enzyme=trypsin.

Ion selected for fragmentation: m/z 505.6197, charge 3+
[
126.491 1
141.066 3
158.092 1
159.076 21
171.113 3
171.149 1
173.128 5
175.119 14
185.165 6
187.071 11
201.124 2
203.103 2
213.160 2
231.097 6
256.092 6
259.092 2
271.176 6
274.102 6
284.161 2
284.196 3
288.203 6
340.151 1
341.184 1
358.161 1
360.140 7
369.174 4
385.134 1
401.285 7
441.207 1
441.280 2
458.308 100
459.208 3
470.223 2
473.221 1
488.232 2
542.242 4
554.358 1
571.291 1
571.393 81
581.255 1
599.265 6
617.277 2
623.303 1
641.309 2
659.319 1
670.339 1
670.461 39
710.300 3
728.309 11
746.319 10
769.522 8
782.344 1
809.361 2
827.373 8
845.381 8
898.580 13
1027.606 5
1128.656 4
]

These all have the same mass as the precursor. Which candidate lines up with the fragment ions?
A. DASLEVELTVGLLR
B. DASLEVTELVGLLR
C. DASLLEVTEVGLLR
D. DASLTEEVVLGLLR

Candidate D, DASLTEEVVLGLLR. b and y ions matched in the spectrum: 7 for A, 9 for B, 7 for C and 16 for D.

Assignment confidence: 99%
Assigned peaks:
175.119,y1 +R
288.203,y2 +L
401.285,y3 +L
458.308,y4 +G
571.393,y5 +L
670.461,y6 +V
769.522,y7 +V
898.580,y8 +E
1027.606,y9 +E
1128.656,y10 +T
187.071,b2 +DA
274.102,b3 +S
488.232,b5 +LT
617.277,b6 +E
746.319,b7 +E
845.381,b8 +V
158.092,y1-NH3
271.176,y2-NH3
441.280,y4-NH3
554.358,y5-NH3
256.092,b3-H2O
369.174,b4-H2O
470.223,b5-H2O
599.265,b6-H2O
728.309,b7-H2O
827.373,b8-H2O
159.076,a2
171.113,int LG
173.128,int SL-CO
185.165,int VL-CO
201.124,int SL
203.103,int TE-CO
213.160,int VL
231.097,int TE
259.092,int EE
284.196,int LGL
340.151,int EEV-H2O
358.161,int EEV
360.140,int TEE
459.208,int TEEV
473.221,int LTEE